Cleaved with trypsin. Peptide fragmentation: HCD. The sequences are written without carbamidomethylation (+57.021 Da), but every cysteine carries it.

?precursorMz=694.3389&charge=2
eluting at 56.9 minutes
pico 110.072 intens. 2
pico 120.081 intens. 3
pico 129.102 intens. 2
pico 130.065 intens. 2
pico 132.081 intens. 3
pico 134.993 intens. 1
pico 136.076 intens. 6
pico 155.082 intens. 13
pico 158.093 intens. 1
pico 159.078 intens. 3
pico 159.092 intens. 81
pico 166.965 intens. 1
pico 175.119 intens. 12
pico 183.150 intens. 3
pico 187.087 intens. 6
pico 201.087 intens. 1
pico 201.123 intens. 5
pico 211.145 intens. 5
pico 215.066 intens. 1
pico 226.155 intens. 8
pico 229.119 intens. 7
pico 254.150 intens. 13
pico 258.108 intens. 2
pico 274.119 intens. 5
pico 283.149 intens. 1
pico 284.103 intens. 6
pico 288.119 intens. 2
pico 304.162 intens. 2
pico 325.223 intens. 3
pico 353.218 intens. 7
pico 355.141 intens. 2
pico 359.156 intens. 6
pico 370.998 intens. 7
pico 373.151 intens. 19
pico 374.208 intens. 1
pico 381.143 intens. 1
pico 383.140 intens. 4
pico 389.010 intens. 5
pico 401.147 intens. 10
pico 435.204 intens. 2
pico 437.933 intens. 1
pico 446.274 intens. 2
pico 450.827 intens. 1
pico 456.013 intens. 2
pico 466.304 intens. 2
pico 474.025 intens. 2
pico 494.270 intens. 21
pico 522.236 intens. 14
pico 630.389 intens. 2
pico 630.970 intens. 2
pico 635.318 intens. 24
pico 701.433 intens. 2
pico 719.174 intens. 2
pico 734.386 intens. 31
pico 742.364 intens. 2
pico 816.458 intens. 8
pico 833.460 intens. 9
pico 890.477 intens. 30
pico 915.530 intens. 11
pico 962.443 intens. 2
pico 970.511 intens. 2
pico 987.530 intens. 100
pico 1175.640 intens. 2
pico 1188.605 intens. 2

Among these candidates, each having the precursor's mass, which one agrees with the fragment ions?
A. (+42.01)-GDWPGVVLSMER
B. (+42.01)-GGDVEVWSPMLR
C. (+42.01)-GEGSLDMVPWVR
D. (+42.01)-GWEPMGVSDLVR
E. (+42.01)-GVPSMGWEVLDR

Option: A; peptide: (+42.01)-GDWPGVVLSMER.

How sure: confident, 99%
Annotated peaks: int(PG) = 155.08, y1-NH3 = 158.09, Imm-W = 159.09, y1 = 175.12, int(LS) = 201.12, b2 = 215.07, int(PGV) = 254.15, y2 = 304.16, int(PGVV) = 353.22, a3 = 373.15, b3-H2O = 383.14, b3 = 401.15, y3 = 435.20, int(PGVVL) = 466.30, y9 2+ = 494.27, y4 = 522.24, y5 = 635.32, y6 = 734.39, y7 = 833.46, y8 = 890.48, y9-NH3 = 970.51, y9 = 987.53